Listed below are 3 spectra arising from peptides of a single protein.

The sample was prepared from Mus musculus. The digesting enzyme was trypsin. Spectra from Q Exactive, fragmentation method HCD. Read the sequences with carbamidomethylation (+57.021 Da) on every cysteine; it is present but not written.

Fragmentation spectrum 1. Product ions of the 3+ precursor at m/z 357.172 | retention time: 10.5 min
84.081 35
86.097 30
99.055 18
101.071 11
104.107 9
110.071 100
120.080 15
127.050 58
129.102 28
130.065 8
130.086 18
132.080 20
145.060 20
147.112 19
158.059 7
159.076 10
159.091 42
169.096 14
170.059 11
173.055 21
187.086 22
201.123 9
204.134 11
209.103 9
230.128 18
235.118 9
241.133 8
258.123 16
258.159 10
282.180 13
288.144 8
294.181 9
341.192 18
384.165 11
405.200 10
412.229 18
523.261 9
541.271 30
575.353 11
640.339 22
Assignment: GDAWVEAHGK
Reliability: 99%
Other possibilities: none in contention
Annotated peaks:
110.071	immonium H
159.091	immonium W
84.081	immonium K-NH3
541.271	y5
129.102	y1-H2O
640.339	y6
173.055	b2
145.060	a2
147.112	y1
412.229	y4
130.086	y1-NH3
230.128	internal-AW-CO
341.192	y3
258.123	internal-AW
204.134	y2
405.200	y7-NH3++
209.103	internal-AH
523.261	y5-H2O

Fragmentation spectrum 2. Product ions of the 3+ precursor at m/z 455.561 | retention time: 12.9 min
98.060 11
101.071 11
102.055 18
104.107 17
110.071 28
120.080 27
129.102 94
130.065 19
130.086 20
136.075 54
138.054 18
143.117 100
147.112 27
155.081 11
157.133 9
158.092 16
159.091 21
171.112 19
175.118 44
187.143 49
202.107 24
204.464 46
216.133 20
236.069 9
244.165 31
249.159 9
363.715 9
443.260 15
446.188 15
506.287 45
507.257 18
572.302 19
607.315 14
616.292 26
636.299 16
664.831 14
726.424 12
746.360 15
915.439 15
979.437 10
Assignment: GLSKDDIENM(ox)VK
Reliability: 99%
Other possibilities: none in contention
Annotated peaks:
143.117	a2
129.102	y1-H2O
147.112	y1
616.292	b6
130.086	y1-NH3
572.302	y5-CH4SO
171.112	b2
102.055	immonium E
507.257	y4
636.299	y5
915.439	y8-CH4SO
443.260	y4-CH4SO
446.188	internal-SKDD
979.437	y8

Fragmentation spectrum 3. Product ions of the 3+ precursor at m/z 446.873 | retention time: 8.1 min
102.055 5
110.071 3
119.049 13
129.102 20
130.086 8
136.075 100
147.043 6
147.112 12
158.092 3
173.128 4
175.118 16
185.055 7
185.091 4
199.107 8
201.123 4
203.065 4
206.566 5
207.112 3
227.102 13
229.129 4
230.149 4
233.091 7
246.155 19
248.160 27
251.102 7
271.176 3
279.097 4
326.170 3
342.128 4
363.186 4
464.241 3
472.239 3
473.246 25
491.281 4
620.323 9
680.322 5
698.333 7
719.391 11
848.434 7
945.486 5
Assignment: YDDPEVQ(deam)KDTK
Reliability: 99%
Other possibilities: none in contention
Annotated peaks:
136.075	immonium Y
248.160	y2
473.246	y8++
129.102	y1-H2O
227.102	internal-PE
147.112	y1
719.391	y6
620.323	y5
130.086	y1-NH3
199.107	internal-PE-CO
698.333	internal-PEVQ(deam)KD
251.102	a2
848.434	y7
102.055	immonium E
945.486	y8
491.281	y4
279.097	b2
363.186	y3
230.149	y2-H2O
342.128	internal-DPE
472.239	internal-VQ(deam)KD
326.170	internal-PEV
464.241	y8-H2O++

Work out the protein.
Stress-70 protein, mitochondrial (Hspa9, P38647).

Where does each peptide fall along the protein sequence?
YDDPEVQKDTK (128-138), GDAWVEAHGK (150-159), GLSKDDIENMVK (552-563).

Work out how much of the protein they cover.
33/679 residues (5%).